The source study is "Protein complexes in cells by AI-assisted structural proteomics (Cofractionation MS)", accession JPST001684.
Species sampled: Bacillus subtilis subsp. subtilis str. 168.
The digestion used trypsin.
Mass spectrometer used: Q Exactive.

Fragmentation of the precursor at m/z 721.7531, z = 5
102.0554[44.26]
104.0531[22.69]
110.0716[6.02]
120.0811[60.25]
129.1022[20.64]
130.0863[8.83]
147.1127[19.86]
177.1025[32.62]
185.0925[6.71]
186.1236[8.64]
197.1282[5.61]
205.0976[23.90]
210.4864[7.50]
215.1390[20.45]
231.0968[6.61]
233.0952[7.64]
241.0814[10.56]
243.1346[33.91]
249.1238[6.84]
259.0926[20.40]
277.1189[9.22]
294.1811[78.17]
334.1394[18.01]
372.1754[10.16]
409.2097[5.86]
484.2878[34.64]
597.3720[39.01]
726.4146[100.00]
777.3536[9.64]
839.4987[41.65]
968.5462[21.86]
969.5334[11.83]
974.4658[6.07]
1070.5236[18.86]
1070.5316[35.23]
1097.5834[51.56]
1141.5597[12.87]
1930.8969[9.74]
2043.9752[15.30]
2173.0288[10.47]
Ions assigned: y1 +K (147.1127), y2 +F (294.1811), y3 +D (409.2097), y9 (1070.5236), y10 +A (1141.5597), y17 (1930.8969), y18 +I (2043.9752), y19 +E (2173.0288), b4 (484.2878), b5 +L (597.3720), b6 +E (726.4146), b7 +L (839.4987), b8 +E (968.5462), b9 +E (1097.5834), y1-H2O (129.1022), y1-NH3 (130.0863), GF-CO internal (177.1025), GF internal (205.0976), LE-CO internal (215.1390), EE-CO internal (231.0968), EE-H2O internal (241.0814), LE internal (243.1346), FE-CO internal (249.1238), EE internal (259.0926), FE internal (277.1189), GFE internal (334.1394), ELE internal (372.1754), E immonium (102.0554), M immonium (104.0531), H immonium (110.0716), F immonium (120.0811)
Peptide candidates:
  RDIVLELEEMGFEIEASHHEVAPGQHEIDFK (confidence 90%)
Monoisotopic mass: 3603.7304 Da; Error: -0.4 ppm; Intensity explained: 89%; Backbone bonds with an ion: 14 of 30; Order not fixed by the main ion series: R1-V4, M10-F12, E15-V21, P23-I28